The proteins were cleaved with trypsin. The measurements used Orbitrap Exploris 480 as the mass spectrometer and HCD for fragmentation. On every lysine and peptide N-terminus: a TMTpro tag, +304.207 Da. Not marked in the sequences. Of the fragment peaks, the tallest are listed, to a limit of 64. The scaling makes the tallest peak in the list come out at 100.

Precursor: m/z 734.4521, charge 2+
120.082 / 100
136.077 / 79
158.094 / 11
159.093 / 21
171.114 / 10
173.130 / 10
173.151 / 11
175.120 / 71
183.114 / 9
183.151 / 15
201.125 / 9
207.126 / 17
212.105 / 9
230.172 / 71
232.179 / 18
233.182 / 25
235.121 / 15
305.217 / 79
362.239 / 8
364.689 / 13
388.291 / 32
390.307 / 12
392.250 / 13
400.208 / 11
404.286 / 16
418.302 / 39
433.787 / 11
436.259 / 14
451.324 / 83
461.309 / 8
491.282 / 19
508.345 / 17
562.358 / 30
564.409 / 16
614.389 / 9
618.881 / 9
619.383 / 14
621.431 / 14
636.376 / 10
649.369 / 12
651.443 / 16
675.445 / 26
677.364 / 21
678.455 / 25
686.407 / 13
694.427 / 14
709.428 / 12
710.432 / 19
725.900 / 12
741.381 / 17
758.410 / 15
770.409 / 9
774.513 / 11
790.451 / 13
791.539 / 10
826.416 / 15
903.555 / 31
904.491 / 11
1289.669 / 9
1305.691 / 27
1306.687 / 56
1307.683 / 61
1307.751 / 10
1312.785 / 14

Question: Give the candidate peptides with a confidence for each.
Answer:
#1 GEWLGGLK 99%

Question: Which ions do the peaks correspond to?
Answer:
451.324 → y1 +K
564.409 → y2 +L
621.431 → y3 +G
678.455 → y4 +G
791.539 → y5 +L
362.239 → b1 +G
491.282 → b2 +E
677.364 → b3 +W
790.451 → b4 +L
904.491 → b6 +GG
774.513 → y5-NH3
649.369 → a3
159.093 → W immonium
305.217 → cleaved tag